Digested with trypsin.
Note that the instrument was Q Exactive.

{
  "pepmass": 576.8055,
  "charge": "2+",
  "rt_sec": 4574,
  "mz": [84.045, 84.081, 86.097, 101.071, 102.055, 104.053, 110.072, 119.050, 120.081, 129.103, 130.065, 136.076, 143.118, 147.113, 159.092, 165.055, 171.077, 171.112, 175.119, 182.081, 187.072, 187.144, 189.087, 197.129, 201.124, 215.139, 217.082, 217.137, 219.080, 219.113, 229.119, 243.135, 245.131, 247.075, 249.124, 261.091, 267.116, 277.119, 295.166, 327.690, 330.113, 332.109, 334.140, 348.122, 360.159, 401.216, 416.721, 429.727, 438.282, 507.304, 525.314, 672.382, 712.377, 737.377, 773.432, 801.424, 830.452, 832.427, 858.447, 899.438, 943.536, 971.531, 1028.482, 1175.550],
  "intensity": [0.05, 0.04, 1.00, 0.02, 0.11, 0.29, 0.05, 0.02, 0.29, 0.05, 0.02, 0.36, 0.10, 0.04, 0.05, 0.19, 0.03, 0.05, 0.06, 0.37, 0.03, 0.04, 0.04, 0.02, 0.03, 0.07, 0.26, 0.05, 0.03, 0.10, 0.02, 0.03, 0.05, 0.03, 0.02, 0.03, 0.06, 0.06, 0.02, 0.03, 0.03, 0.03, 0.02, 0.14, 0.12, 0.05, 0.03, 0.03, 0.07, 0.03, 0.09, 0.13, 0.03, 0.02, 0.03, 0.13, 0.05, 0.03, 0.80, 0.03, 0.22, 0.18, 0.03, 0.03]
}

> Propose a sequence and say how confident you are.
RAPISFEGIY
Chance of being right: 99%

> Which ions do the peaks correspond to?
182.081: y1 | 295.166: y2 | 438.282: b4 | 525.314: b5 | 672.382: b6 | 801.424: b7 | 401.216: b7++ | 858.447: b8 | 429.727: b8++ | 971.531: b9 | 507.304: b5-H2O | 327.690: b6-H2O++ | 773.432: a7 | 830.452: a8 | 943.536: a9 | 143.118: int. GI-CO | 171.112: int. GI | 187.072: int. EG | 201.124: int. IS | 249.124: int. FE-CO | 277.119: int. FE | 334.140: int. FEG | 84.045: Imm-E-H2O | 86.097: Imm-L/I | 102.055: Imm-E | 120.081: Imm-F | 136.076: Imm-Y

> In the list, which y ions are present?
y1 and y2.

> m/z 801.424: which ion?
m/z 801.424 is identified as b7, representing the first 7 residues (RAPISFE), charge 1+.

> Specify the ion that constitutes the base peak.
m/z 86.097 is Imm-L/I: the immonium ion of leucine or isoleucine.